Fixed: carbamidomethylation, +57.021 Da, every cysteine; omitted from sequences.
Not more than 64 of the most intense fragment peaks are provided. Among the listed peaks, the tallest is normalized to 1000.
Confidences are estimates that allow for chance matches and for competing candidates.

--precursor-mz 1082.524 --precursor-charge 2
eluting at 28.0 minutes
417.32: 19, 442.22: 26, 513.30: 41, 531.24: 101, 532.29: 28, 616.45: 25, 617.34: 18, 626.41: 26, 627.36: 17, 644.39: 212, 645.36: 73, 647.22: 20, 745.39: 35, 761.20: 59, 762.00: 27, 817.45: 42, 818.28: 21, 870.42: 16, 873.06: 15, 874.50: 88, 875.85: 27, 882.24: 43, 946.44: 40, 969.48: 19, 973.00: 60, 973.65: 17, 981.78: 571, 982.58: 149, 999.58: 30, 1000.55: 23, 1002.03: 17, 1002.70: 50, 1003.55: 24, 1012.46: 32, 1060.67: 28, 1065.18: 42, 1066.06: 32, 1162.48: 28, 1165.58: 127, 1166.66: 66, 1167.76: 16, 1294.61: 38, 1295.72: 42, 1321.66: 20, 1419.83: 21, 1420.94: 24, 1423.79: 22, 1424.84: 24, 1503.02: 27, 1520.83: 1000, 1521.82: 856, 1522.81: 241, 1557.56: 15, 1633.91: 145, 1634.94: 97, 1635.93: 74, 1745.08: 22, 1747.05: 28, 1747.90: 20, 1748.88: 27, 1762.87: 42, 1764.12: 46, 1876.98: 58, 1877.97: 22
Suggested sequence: SDAKEIPEEYKEQAEELR 0.99
Calculated monoisotopic mass: 2163.0332 Da
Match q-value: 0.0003
Source protein: Elongation factor G (fusA, P80868)
Location: 194-211
Organism: Bacillus subtilis
Precursor neutral mass: 2163.033 Da
Peak identities: 1520.83: y12, 1521.82: y12 isotope, 981.78: y16 2+, 644.39: b6, 1633.91: y13, 1165.58: y9, 531.24: b5, 1634.94: y13 isotope, 874.50: y7, 645.36: b6 isotope, 1166.66: y9 isotope, 1876.98: b16, 1002.70: y8, 882.24: y14 2+, 1762.87: y14, 817.45: y13 2+, 513.30: b5-H2O, 1294.61: y10, 745.39: y6, 999.58: b9, 1162.48: b10, 532.29: b5 isotope, 1748.88: b15 isotope, 626.41: b6-H2O, 616.45: a6, 1424.84: y11 isotope, 1003.55: y8 isotope, 1000.55: b9 isotope, 1423.79: y11, 1877.97: b16 isotope, 1419.83: b12, 1747.90: b15, 417.32: y3, 617.34: y5, 870.42: b8

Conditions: The sample was prepared from Bacillus subtilis subsp. subtilis str. 168. The peptides come from proteins digested with trypsin. Fragmentation used: CID. Fragment tolerance: 0.5 m/z.